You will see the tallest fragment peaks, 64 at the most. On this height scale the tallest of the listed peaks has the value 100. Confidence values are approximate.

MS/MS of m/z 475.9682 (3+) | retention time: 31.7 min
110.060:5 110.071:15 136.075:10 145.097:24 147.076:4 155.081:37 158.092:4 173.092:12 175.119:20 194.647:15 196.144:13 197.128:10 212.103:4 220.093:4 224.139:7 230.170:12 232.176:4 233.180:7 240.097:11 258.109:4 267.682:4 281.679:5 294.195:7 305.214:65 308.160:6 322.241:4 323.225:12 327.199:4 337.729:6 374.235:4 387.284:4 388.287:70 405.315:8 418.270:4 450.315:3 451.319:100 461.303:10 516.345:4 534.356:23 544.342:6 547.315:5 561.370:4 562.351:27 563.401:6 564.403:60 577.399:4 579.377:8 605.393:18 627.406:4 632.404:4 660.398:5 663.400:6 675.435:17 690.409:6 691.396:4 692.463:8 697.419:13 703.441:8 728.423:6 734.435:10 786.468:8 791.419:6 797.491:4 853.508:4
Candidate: ATK(tmtpro)EQLK(tmtpro), 0.98
Formula: C51[13C]14H114N12[15N]4O18
Monoisotopic mass: 1424.8848 Da
Share of listed intensity explained: 47%
Backbone bonds with an ion: 5 of 6
Protein match: Albumin (ALB, P02768)
Organism: Homo sapiens
Assigned peaks:
451.319: y1
564.403: y2
692.463: y3
627.406: y5 2+
173.092: b2
605.393: b3
734.435: b4
675.435: y3-NH3
155.081: b2-H2O
294.195: b3-H2O 2+
145.097: a2
577.399: a3
663.400: int(TK(tmtpro)E)
690.409: int(K(tmtpro)EQ)
305.214: intact tag

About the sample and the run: Sample source (organism): Homo sapiens. Peptides were produced with trypsin as the protease. Instrument: Orbitrap Exploris 480, HCD.